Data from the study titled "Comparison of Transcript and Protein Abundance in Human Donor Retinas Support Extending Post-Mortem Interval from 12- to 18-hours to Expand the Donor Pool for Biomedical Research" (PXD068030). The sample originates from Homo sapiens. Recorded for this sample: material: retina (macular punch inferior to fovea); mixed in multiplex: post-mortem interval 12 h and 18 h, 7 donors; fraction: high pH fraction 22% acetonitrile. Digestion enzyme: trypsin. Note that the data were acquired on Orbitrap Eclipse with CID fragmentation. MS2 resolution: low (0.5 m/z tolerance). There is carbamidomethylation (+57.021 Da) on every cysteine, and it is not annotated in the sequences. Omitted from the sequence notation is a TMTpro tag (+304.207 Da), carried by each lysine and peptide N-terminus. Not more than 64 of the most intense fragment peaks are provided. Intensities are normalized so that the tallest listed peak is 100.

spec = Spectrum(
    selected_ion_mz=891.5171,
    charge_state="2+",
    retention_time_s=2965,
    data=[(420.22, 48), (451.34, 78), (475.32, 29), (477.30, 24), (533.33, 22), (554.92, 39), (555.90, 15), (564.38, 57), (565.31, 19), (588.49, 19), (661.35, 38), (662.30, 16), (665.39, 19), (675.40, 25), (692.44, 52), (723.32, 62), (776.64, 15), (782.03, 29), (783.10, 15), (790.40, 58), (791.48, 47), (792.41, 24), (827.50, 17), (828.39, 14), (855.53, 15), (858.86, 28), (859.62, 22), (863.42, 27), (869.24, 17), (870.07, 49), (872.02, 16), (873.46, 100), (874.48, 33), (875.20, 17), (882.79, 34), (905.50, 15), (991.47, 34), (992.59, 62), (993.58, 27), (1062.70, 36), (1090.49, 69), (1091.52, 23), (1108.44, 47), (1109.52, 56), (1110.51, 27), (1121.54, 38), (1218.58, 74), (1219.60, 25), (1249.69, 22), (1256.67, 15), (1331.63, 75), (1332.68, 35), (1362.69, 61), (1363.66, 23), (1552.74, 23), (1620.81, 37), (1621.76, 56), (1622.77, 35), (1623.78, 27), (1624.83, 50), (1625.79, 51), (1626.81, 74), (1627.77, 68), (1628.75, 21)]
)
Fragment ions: 451.34 = y1 | 564.38 = y2 | 692.44 = y3 | 905.50 = y5 | 992.59 = y6 | 1121.54 = y7 | 1249.69 = y8 | 1362.69 = y9 | 420.22 = b1 | 533.33 = b2 | 661.35 = b3 | 790.40 = b4 | 991.47 = b6 | 1090.49 = b7 | 1218.58 = b8 | 1331.63 = b9 | 675.40 = y3-NH3 | 882.79 = precursor-H2O(2+) | 565.31 = y2 M+1 | 662.30 = b3 M+1 | 993.58 = y6 M+1 | 1091.52 = b7 M+1 | 1219.60 = b8 M+1 | 1332.68 = b9 M+1 | 1363.66 = y9 M+1
Suggested sequence: DLQESNVQLK
Est. probability: 99%
Formula: C65[13C]14H134N16[15N]4O25
Monoisotopic mass: 1781.0180 Da
Explained intensity: 44%
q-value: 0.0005
From protein: Septin-8 (SEPTIN8, Q92599)
Protein positions: 89-98
Organism: Homo sapiens
Neutral mass: 1781.020 Da
Specificity: one end was not made by the enzyme